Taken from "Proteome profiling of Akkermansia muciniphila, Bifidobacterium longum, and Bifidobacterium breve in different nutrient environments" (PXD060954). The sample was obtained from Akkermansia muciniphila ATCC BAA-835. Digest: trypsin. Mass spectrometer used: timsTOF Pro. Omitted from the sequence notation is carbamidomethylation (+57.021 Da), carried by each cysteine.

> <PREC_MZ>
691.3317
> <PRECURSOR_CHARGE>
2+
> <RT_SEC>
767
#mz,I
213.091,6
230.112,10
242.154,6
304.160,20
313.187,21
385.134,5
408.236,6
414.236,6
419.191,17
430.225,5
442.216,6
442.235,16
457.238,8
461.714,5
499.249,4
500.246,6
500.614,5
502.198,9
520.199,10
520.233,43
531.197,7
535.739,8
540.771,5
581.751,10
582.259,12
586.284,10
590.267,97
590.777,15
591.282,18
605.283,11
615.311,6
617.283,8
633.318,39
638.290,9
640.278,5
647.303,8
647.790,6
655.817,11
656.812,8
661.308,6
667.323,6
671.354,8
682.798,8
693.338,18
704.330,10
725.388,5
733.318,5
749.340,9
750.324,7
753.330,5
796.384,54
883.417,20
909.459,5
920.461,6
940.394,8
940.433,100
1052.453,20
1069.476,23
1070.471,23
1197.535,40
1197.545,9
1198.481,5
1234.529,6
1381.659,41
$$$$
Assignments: 304.16 is y2 | 419.19 is y3 | 520.23 is y4 | 633.32 is y5 | 796.38 is y6 | 883.42 is y7 | 442.22 is y7^2+ | 940.43 is y8 | 1069.48 is y9 | 1197.54 is y10 | 655.82 is y11^2+ | 313.19 is b3 | 442.24 is b4 | 499.25 is b5 | 586.28 is b6 | 749.34 is b7 | 615.31 is y5-H2O | 461.71 is y8-H2O^2+ | 1052.45 is y9-NH3 | 590.27 is y10-H2O^2+ | 647.30 is y11-NH3^2+ | 414.24 is a4 | 1381.66 is parent | 1070.47 is y9 isotope
Suggested sequence: ALQEGSYLTDER, 99%
Formula: C58H92N16O23 | Monoisotopic mass: 1380.6521 Da | Mass error: -2.4 ppm | Bond coverage: 10 of 11 | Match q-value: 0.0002 | Protein: NAD kinase (nadK, B2UQM1) | Residues: 107-118 | Species: Akkermansia muciniphila | Neutral mass: 1380.649 Da | Specificity: one end was not made by the enzyme | Order taken from the database: E11-R12